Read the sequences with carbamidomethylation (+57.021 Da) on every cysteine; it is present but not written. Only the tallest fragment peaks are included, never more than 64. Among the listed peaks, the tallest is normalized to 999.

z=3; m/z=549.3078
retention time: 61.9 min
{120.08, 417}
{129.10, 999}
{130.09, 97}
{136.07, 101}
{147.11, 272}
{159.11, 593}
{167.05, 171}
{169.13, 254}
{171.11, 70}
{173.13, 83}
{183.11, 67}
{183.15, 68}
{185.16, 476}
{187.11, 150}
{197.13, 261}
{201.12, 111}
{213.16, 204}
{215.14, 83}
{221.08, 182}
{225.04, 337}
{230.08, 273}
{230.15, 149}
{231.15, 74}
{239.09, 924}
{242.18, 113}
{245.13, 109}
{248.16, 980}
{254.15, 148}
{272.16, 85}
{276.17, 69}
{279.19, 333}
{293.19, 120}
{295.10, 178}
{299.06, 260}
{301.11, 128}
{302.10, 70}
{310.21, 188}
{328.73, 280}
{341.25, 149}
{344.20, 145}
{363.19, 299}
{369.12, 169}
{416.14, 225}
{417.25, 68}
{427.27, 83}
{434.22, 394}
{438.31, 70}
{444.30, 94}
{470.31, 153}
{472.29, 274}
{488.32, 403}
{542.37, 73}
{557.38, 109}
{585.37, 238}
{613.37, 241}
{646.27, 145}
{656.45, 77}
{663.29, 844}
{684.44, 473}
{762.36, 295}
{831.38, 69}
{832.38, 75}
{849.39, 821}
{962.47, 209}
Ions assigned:
| m/z | ion |
|---|---|
| 129.10 | y1-H2O |
| 248.16 | y2 |
| 663.29 | y6 |
| 849.39 | y8 |
| 159.11 | internal SV-CO |
| 185.16 | a2 |
| 684.44 | b6 |
| 120.08 | imm F |
| 488.32 | b4 |
| 434.22 | y4 |
| 363.19 | y3 |
| 762.36 | y7 |
| 472.29 | internal KFPV |
| 230.08 | internal ND |
| 147.11 | y1 |
| 197.13 | internal PV |
| 169.13 | internal PV-CO |
| 585.37 | b5 |
| 416.14 | internal NDAD |
| 962.47 | y9 |
| 213.16 | b2 |
| 310.21 | internal PVI |
| 470.31 | b4-H2O |
| 187.11 | internal SV |
| 230.15 | y2-H2O |
| 341.25 | b3 |
| 646.27 | y6-NH3 |
| 344.20 | internal FPV |
| 301.11 | internal NDA |
| 293.19 | b5^2 |
| 242.18 | internal LK |
| 201.12 | internal IS |
| 245.13 | internal FP |
| 130.09 | y1-NH3 |
| 173.13 | internal IS-CO |
| 656.45 | a6 |
| 302.10 | internal DAD |
| 276.17 | internal KF |
| 831.38 | y8-H2O |
| 183.11 | internal IS-H2O |
Proposed sequence: VLKFPVISVNDADTK
P(correct): 0.99
Runners-up: none
Calculated monoisotopic mass: 1644.9087 Da | Mass error: -4.3 ppm | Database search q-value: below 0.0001 | From protein: Adenosylhomocysteinase (ahcY, A0A0K2G8F8) | Position in protein: 166-180 | Organism: Nitrospira moscoviensis | Order not fixed by the main ion series: V1-L2, N10-D11

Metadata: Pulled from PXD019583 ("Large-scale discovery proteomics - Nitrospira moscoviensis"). Source organism: Nitrospira moscoviensis. The sample: run type: fraction series; strain: M-1; genome: NZ_CP011801.1; material: cells; medium: NOB mineral salts medium with nitrite; setting: membrane bioreactor, steady state; extract: soluble protein fraction, high pH reversed-phase fractionated; fraction: high pH fraction 6. Proteins were subjected to digestion with trypsin. What were the spectra measured on? Q Exactive.